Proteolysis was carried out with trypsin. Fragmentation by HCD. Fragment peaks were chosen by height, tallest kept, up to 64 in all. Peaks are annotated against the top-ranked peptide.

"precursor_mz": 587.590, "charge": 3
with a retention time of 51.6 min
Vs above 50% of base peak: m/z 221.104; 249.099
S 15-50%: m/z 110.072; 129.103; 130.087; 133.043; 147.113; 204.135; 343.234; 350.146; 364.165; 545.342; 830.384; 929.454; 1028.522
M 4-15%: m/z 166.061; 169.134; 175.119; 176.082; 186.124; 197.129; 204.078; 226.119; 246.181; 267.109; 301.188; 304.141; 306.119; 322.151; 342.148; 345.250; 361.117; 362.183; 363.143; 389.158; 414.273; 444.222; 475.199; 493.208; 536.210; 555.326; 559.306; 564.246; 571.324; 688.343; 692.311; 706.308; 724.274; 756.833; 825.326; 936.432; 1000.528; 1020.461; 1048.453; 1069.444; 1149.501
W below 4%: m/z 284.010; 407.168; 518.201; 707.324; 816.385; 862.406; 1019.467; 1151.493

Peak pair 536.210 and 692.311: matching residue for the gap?
gap=156.101; residue=arginine (R); residue mass=156.101

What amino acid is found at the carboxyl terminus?
Lysine (K).

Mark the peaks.
147.113 → y1
204.135 → y2
364.165 → y3
493.208 → y4
564.246 → y5
724.274 → y6
825.326 → y7
1069.444 → y9
706.308 → y12^2
756.833 → y13^2
249.099 → b2
350.146 → b3
407.168 → b4
536.210 → b5
692.311 → b6
936.432 → b8
129.103 → y1-H2O
130.087 → y1-NH3
186.124 → y2-H2O
475.199 → y4-H2O
389.158 → b4-H2O
518.201 → b5-H2O
1019.467 → b9-H2O
1020.461 → b9-NH3
221.104 → a2
322.151 → a3
361.117 → internal-C[+57.0215]AE
444.222 → internal-TGER
110.072 → imm H
133.043 → imm C(cam)

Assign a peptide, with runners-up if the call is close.
[-17.0265]-QHTGERPFTC[+57.0215]AEC[+57.0215]GK 99%